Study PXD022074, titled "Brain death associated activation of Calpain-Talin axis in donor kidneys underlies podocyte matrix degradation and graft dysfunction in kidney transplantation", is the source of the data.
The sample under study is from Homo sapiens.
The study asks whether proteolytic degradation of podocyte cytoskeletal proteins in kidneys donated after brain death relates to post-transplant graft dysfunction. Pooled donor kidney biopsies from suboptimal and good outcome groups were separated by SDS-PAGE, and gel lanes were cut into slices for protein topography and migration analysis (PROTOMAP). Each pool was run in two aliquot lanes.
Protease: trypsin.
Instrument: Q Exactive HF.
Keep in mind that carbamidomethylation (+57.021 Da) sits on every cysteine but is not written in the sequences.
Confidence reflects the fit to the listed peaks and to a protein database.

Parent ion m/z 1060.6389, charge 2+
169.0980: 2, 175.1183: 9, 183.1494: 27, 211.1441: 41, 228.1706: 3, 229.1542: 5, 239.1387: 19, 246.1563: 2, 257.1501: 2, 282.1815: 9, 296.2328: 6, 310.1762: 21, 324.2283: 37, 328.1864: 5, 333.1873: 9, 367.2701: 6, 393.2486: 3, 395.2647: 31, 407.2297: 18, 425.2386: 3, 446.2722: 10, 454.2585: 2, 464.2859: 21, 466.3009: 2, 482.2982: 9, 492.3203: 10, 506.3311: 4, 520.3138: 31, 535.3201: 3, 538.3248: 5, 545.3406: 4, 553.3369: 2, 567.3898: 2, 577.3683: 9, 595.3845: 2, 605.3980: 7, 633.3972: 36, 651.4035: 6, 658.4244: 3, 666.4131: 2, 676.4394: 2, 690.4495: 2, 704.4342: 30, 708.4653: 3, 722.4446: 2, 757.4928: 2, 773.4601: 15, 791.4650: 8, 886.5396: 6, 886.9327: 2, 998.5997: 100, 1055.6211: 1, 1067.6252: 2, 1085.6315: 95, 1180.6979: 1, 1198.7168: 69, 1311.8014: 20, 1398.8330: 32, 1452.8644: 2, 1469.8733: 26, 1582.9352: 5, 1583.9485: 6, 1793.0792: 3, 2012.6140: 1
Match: [+42.0106]-TLAPLLASLLSPGSVLVLSAR [tentative]
Precursor neutral mass: 2119.263 Da
Interpreted peaks: y1 175.1183, y2 246.1563, y3 333.1873, y4 446.2722, y5 545.3406, y6 658.4244, y7 757.4928, y10 998.5997, y11 1085.6315, y12 1198.7168, y13 1311.8014, y14 1398.8330, y15 1469.8733, y18 1793.0792, b2 257.1501, b3 328.1864, b4 425.2386, b5 538.3248, b6 651.4035, b7 722.4446, y11-H2O 1067.6252, y12-H2O 1180.6979, b2-H2O 239.1387, b3-H2O 310.1762, b4-H2O 407.2297, b5-H2O 520.3138, b6-H2O 633.3972, b7-H2O 704.4342, b8-H2O 791.4650, a2 229.1542, internal-AP 169.0980, internal-PL-CO 183.1494, internal-PL 211.1441, internal-LAP 282.1815, internal-PLL 324.2283, internal-LAPL 395.2647, internal-PLLAS 482.2982, internal-PGSVLV 553.3369, internal-PLLASL 595.3845